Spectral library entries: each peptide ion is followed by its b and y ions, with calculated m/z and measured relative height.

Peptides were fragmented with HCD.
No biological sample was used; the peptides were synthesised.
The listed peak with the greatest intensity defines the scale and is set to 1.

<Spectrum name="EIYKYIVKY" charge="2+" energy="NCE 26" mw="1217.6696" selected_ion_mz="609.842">
<productMz>182.081 243.134 310.176 406.197 407.247 409.245 488.779 519.305 522.329 534.292 545.321 685.392 697.356 810.440 813.487 909.508 976.550 1037.603</productMz>
<rel>0.38 0.34 1.00 0.08 0.03 0.20 0.37 0.21 0.08 0.09 0.12 0.27 0.17 0.46 0.22 0.87 0.80 0.08</rel>
<assignment>"y1" "b2" "y2" "b3" "y6^2+" "y3" "y7^2+" "b8^2+" "y4" "b4" "y8^2+" "y5" "b5" "b6" "y6" "b7" "y7" "b8"</assignment>
</Spectrum>

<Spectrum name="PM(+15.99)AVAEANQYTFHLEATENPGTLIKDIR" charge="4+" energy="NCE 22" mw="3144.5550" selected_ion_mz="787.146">
<productMz>175.119 245.095 288.203 316.133 379.250 415.201 429.774 486.238 506.811 531.325 563.833 602.995 615.281 644.409 652.018 678.878 685.701 686.318 714.396 738.832 740.055 757.493 778.918 795.375 820.755 835.460 844.434 859.896 887.449 895.414 903.989 911.128 928.419 944.151 945.938 953.460 967.830 977.523 1010.459 1012.615 1028.047 1067.481 1109.579 1339.599</productMz>
<rel>0.02 0.13 0.73 0.07 0.01 0.12 0.01 0.04 0.08 0.02 0.03 0.03 0.04 0.04 0.02 0.02 0.02 0.03 0.03 0.05 0.01 0.02 0.15 0.08 0.03 0.10 0.07 0.04 0.10 0.03 0.04 0.22 0.02 0.08 0.01 1.00 0.20 0.03 0.05 0.03 0.04 0.09 0.01 0.02</rel>
<assignment>"y1" "b2" "y2" "b3" "y6^2+" "b4" "y7^2+" "b5" "y9^2+" "y4" "y10^2+" "y16^3+" "b6" "y5" "y17^3+" "y12^2+" "y18^3+" "b7" "y13^2+" "b13^2+" "y19^3+" "y6" "y14^2+" "b14^2+" "y21^3+" "y15^2+" "y22^3+" "b15^2+" "y23^3+" "b16^2+" "y16^2+" "y24^3+" "b9" "y25^3+" "b17^2+" "b26^3+" "y26^3+" "y17^2+" "b18^2+" "y9" "y18^2+" "b19^2+" "y19^2+" "b12"</assignment>
</Spectrum>

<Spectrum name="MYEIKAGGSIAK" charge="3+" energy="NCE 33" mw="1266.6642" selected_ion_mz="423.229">
<productMz>147.113 218.150 295.111 331.234 366.224 418.266 422.766 424.154 475.287 487.287 532.309 568.819 603.346 731.441 844.525 937.445 973.568</productMz>
<rel>0.50 0.43 0.11 0.06 0.31 0.06 0.13 0.08 0.07 0.09 0.44 0.22 1.00 0.46 0.18 0.01 0.02</rel>
<assignment>"y1" "y2" "b2" "y3" "y8^2+" "y4" "y9^2+" "b3" "y5" "y10^2+" "y6" "y11^2+" "y7" "y8" "y9" "b9" "y10"</assignment>
</Spectrum>